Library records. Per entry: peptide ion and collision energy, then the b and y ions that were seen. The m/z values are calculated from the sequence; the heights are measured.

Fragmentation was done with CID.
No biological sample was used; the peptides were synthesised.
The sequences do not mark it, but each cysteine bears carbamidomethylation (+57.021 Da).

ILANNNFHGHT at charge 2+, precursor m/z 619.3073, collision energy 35
```
227.175[136] "b2"
257.124[28] "y2"
298.213[53] "b3"
314.146[101] "y3"
356.662[10] "y6 2+"
412.255[28] "b4"
413.683[38] "y7 2+"
451.205[120] "y4"
462.738[26] "b8 2+"
470.705[136] "y8 2+"
491.249[12] "b9 2+"
506.223[999] "y9 2+"
526.298[42] "b5"
559.778[677] "b10 2+"
562.765[417] "y10 2+"
598.273[142] "y5"
640.341[26] "b6"
712.316[109] "y6"
787.410[36] "b7"
826.359[143] "y7"
924.469[195] "b8"
940.402[240] "y8"
981.490[22] "b9"
1011.439[521] "y9"
1118.549[10] "b10"
1124.523[13] "y10"
```

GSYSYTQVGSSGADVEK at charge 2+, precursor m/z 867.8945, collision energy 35
```
276.155[12] "y2"
308.124[9] "b3"
375.224[21] "y3"
395.156[20] "b4"
425.201[48] "y9 2+"
490.251[58] "y4"
558.219[29] "b5"
561.288[52] "y5"
589.288[25] "y12 2+"
618.309[178] "y6"
659.267[30] "b6"
705.341[167] "y7"
714.336[28] "y14 2+"
787.326[52] "b7"
792.373[159] "y8"
795.868[67] "y15 2+"
839.384[66] "y16 2+"
849.395[999] "y9"
886.394[99] "b8"
943.416[35] "b9"
948.463[204] "y10"
1030.448[43] "b10"
1076.522[103] "y11"
1117.480[37] "b11"
1174.501[16] "b12"
1177.570[199] "y12"
1245.538[20] "b13"
1340.633[47] "y13"
1360.565[26] "b14"
1427.665[24] "y14"
1459.634[51] "b15"
1588.676[28] "b16"
1590.728[1] "y15"
```

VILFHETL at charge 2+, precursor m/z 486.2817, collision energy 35
```
213.160[322] "b2"
233.150[45] "y2"
250.129[1] "y4 2+"
305.689[1] "b5 2+"
326.244[68] "b3"
370.211[9] "b6 2+"
380.205[63] "y6 2+"
420.734[290] "b7 2+"
436.747[52] "y7 2+"
473.312[20] "b4"
499.251[37] "y4"
610.371[22] "b5"
646.320[161] "y5"
739.414[36] "b6"
759.404[999] "y6"
840.461[212] "b7"
872.488[30] "y7"
```

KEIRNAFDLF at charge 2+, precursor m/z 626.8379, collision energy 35
```
258.145[13] "b2"
279.170[62] "y2"
321.190[7] "b5 2+"
356.709[22] "b6 2+"
371.229[14] "b3"
394.197[9] "y3"
430.243[62] "b7 2+"
487.756[685] "b8 2+"
498.269[6] "y8 2+"
527.330[45] "b4"
541.266[15] "y4"
544.298[999] "b9 2+"
612.303[15] "y5"
641.373[24] "b5"
712.410[62] "b6"
726.346[15] "y6"
859.478[105] "b7"
882.447[25] "y7"
974.505[190] "b8"
995.531[72] "y8"
1087.589[56] "b9"
1124.573[106] "y9"
```

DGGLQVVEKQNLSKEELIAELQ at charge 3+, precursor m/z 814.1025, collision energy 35
```
260.160[73] "y2"
343.161[3] "b4"
389.203[27] "y3"
460.240[134] "y4"
463.751[1] "b9 2+"
471.220[8] "b5"
527.780[4] "b10 2+"
536.798[1] "y9 2+"
570.288[24] "b6"
573.324[30] "y5"
580.314[5] "y10 2+"
584.801[14] "b11 2+"
641.344[45] "b12 2+"
669.357[20] "b7"
684.859[107] "b13 2+"
686.408[34] "y6"
693.877[6] "y12 2+"
757.907[22] "y13 2+"
798.399[37] "b8"
815.451[3] "y7"
877.950[109] "b16 2+"
886.475[14] "y15 2+"
926.494[20] "b9"
934.492[191] "b17 2+"
944.494[26] "y8"
985.544[13] "y17 2+"
991.034[999] "b18 2+"
1026.552[389] "b19 2+"
1049.573[14] "y18 2+"
1054.553[7] "b10"
1072.589[15] "y9"
1091.073[810] "b20 2+"
1106.115[1] "y19 2+"
1147.616[822] "b21 2+"
1159.620[20] "y10"
1168.596[5] "b11"
1272.705[7] "y11"
1281.680[28] "b12"
1368.712[21] "b13"
1386.747[5] "y12"
1496.807[1] "b14"
1625.849[2] "b15"
```

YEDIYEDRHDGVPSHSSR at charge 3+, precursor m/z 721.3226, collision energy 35
```
243.625[24] "y4 2+"
262.151[10] "y2"
287.141[11] "y5 2+"
293.113[91] "b2"
335.667[184] "y6 2+"
349.183[32] "y3"
385.201[43] "y7 2+"
408.140[189] "b3"
413.712[39] "y8 2+"
471.225[9] "y9 2+"
486.242[40] "y4"
521.224[46] "b4"
539.755[25] "y10 2+"
573.274[61] "y5"
611.262[81] "b9 2+"
617.805[181] "y11 2+"
668.776[274] "b10 2+"
670.327[999] "y6"
675.319[128] "y12 2+"
684.288[31] "b5"
697.286[222] "b11 2+"
746.821[809] "b12 2+"
769.395[34] "y7"
795.347[14] "b13 2+"
813.330[29] "b6"
821.372[552] "y14 2+"
826.417[195] "y8"
838.863[6] "b14 2+"
877.914[179] "y15 2+"
907.392[15] "b15 2+"
928.357[55] "b7"
935.427[581] "y16 2+"
941.444[52] "y9"
950.908[19] "b16 2+"
994.424[14] "b17 2+"
999.949[79] "y17 2+"
1078.502[12] "y10"
1084.458[26] "b8"
1221.517[16] "b9"
1234.604[1] "y11"
1336.544[36] "b10"
1492.634[49] "b12"
```